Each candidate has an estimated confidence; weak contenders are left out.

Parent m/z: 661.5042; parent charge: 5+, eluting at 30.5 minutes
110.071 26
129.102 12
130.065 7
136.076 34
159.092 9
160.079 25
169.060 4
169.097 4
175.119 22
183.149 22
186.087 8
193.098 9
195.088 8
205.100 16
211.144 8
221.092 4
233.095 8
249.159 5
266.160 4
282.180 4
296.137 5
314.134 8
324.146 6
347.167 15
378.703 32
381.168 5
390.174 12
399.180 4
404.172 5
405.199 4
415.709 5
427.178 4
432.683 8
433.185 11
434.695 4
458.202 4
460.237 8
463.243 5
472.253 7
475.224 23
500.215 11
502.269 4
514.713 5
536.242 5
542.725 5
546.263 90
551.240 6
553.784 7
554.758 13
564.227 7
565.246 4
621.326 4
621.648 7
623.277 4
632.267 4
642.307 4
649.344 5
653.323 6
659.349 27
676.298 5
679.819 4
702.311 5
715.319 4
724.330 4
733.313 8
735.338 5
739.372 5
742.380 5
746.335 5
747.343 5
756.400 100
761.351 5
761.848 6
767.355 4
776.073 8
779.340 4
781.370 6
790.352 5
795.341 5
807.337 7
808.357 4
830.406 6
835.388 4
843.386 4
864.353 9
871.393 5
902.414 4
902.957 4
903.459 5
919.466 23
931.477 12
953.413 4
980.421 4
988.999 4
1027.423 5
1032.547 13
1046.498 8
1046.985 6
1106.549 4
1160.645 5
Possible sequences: {"MTGHHGWGYGQDDGPSHWHKLYPIAQGDR": "very high"}
Formula: C147H203N45O42S; Calculated monoisotopic mass: 3302.4853 Da; Error: -0.2 ppm; Explained intensity: 67%; Order taken from the database: M1-T2, G3-H4, G6-W7, P15-W18, G27-D28
Fragment assignments: 175.119 [y1], 347.167 [y3], 475.224 [y4], 546.263 [y5], 659.349 [y6], 756.400 [y7], 378.703 [y7++], 919.466 [y8], 460.237 [y8++], 1032.547 [y9], 1160.645 [y10], 649.344 [y11++], 902.957 [y15++], 931.477 [y16++], 621.326 [y16+++], 988.999 [y17++], 1046.498 [y18++], 233.095 [b2], 427.178 [b4], 564.227 [b5], 807.337 [b7], 404.172 [b7++], 864.353 [b8], 432.683 [b8++], 1027.423 [b9], 542.725 [b10++], 458.202 [y4-NH3], 739.372 [y7-NH3], 205.100 [a2], 399.180 [a4], 536.242 [a5], 779.340 [a7], 183.149 [int(PI-CO)], 186.087 [int(GQ)], 193.098 [int(GY-CO)], 195.088 [int(GH)], 211.144 [int(PI)], 221.092 [int(GY)], 266.160 [int(HK)], 282.180 [int(PIA)], 296.137 [int(TGH)], 324.146 [int(HW)], 381.168 [int(HGW)], 110.071 [immonium H], 136.076 [immonium Y], 159.092 [immonium W], 903.459 [y15++ iso1]

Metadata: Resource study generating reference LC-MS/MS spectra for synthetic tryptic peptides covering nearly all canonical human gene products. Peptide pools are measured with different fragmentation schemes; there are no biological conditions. Experimental condition: run type: standard. Fragmentation was carried out by HCD. These are synthetic peptides, not a digest.